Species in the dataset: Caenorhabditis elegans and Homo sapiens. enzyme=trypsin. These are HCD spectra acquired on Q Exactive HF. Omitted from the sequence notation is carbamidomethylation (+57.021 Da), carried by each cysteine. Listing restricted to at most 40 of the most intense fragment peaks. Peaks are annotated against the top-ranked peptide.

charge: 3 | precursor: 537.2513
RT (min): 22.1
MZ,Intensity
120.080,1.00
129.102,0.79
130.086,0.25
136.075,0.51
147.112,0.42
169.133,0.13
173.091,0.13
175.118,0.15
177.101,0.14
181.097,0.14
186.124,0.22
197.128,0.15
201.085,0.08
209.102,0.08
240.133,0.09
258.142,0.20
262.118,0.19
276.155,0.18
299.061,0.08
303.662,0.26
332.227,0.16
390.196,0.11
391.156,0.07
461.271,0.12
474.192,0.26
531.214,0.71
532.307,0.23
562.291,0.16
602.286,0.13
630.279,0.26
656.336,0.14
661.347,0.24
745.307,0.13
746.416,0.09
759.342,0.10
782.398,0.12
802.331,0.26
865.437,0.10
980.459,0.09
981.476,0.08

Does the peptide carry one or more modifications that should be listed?
The answer is no.

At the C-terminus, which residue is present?
That is lysine (K).

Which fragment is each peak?
y1+ +K	147.11
y3+ +GK	332.23
y4+ +E	461.27
y5+ +A	532.31
y6+ +E	661.35
y8+ +GF	865.44
y9+ +D	980.46
b4+	474.19
b5+ +G	531.21
b6+ +V	630.28
b7+ +D	745.31
b8+ +G	802.33
y1-H2O+	129.10
y1-NH3+	130.09
y5-NH3++	258.14
a6+	602.29
internal EA-CO	173.09
internal GK	186.12
internal EA	201.09
imm. F	120.08

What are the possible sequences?
RDSDGVDGFEAEGKK (0.99)

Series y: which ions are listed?
y1, y3, y4, y5, y6, y8 and y9.

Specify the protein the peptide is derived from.
Zinc finger RNA-binding protein (ZFR, Q96KR1, Homo sapiens), residues 1052 to 1066.

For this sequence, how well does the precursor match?
That is an error of -3.7 ppm, since the calculated m/z is 537.2533.